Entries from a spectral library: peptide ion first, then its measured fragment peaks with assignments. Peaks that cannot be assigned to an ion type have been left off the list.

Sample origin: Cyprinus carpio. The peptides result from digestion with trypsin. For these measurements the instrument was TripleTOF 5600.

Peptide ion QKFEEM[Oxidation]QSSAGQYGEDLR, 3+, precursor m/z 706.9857
136.075;53 immonium Y
158.095;53 y1-NH3+
175.120;88 y1+
216.099;51 int(QS)
239.153;124 b2-H2O+
240.134;177 b2-NH3+
276.171;103 int(KF)
288.205;697 y2+
405.181;86 b6++
532.268;106 y4+
553.197;88 int(FEEM[Oxidation])
589.293;674 y5+
645.285;104 b5-NH3+
662.315;86 b5+
752.357;905 y6+
792.314;124 b6-NH3+
809.338;139 b6+
862.393;69 y7-H2O+
863.393;139 y7-NH3+
880.401;254 y7+
907.357;71 b16-H2O++
920.400;229 b7-NH3+
937.436;999 y8+
1008.491;481 y9+
1078.474;105 y10-NH3+
1093.462;69 b9-H2O+
1095.507;561 y10+
1164.495;51 b10-H2O+
1165.516;69 y11-NH3+
1182.528;252 b10+
1310.606;69 y12+
Confidence: confident, 99%

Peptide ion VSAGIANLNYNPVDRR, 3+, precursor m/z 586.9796
136.075;111 immonium Y
159.077;56 int(SA)
159.111;98 a2+
187.106;141 b2+
228.134;55 int(NL)
240.132;70 b3-H2O+
315.162;82 b4+
331.222;251 y2+
428.237;41 y3-H2O+
451.234;42 y7-H2O++
573.811;70 y9++
625.337;139 y5-NH3+
630.826;212 y10++
666.340;606 y11++
722.884;183 y12++
751.396;633 y13++
786.913;999 y14++
821.415;69 y15-H2O++
830.434;953 y15++
1016.481;83 y8-NH3+
1033.517;41 y8+
1242.624;55 y10-H2O+
1243.596;55 y10-NH3+
1314.656;41 y11-NH3+
Confidence: confident, 99%

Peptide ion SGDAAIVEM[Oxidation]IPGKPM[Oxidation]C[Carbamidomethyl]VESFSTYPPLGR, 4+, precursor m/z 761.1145
120.081;209 immonium F
136.076;198 immonium Y
213.158;45 int(IV)
260.087;137 b3+
331.125;89 b4+
376.154;70 int(VEM[Oxidation])
384.150;150 b5-H2O+
402.164;186 b5+
442.271;298 y4+
497.232;68 b6-H2O+
515.243;260 b6+
539.326;999 y5+
614.315;139 b7+
702.393;149 y6+
803.442;114 y7+
890.386;92 b9+
890.473;158 y8+
1003.482;112 b10+
1037.542;164 y9+
1124.552;92 y10+
1236.596;67 y11-NH3+
2038.996;47 y18+
Confidence: confident, 98%